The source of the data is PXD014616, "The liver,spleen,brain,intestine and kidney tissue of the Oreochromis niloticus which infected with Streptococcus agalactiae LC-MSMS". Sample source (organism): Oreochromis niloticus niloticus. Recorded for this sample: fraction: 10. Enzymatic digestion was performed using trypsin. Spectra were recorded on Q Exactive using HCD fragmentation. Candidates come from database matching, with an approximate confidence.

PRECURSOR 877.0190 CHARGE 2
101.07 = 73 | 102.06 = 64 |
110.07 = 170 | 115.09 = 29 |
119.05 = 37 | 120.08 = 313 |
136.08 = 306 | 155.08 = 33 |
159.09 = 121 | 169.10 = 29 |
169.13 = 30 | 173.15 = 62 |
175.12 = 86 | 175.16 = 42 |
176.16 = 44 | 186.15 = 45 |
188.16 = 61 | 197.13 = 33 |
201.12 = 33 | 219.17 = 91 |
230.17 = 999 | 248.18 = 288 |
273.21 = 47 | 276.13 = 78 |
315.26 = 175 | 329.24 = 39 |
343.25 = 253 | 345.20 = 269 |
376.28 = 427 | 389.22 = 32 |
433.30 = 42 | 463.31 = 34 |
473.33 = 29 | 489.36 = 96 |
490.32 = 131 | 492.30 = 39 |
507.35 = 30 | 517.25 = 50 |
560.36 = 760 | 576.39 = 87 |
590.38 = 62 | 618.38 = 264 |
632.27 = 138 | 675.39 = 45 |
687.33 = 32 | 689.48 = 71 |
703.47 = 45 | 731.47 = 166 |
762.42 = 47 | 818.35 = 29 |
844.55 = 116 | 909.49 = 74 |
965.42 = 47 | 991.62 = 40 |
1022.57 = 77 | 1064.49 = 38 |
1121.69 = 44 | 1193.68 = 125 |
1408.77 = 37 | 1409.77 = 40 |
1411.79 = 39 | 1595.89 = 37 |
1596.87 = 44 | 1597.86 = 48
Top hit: (tmt)-IFQIIFSDPSK(tmt)
Probability: 99%
Mods: a TMT 6/10/11-plex tag on the N-terminus and a TMT 6/10/11-plex tag on K11
Elemental formula: C78[13C]8H135N15[15N]2O21
Calculated mass: 1752.0228 Da
Share of listed intensity explained: 59%
Taxon: Oreochromis niloticus
Order taken from the database: none
What each peak is:
| m/z | ion |
|---|---|
| 101.07 | immonium Q |
| 120.08 | immonium F |
| 230.17 | tag ion |
| 276.13 | internal FQ |
| 315.26 | a1+ |
| 343.25 | b1+ |
| 376.28 | y1+ |
| 389.22 | internal FQI |
| 463.31 | y2+ |
| 490.32 | b2+ |
| 560.36 | y3+ |
| 590.38 | a3+ |
| 618.38 | b3+ |
| 675.39 | y4+ |
| 703.47 | a4+ |
| 731.47 | b4+ |
| 762.42 | y5+ |
| 844.55 | b5+ |
| 909.49 | y6+ |
| 991.62 | b6+ |
| 1022.57 | y7+ |
| 1193.68 | b8+ |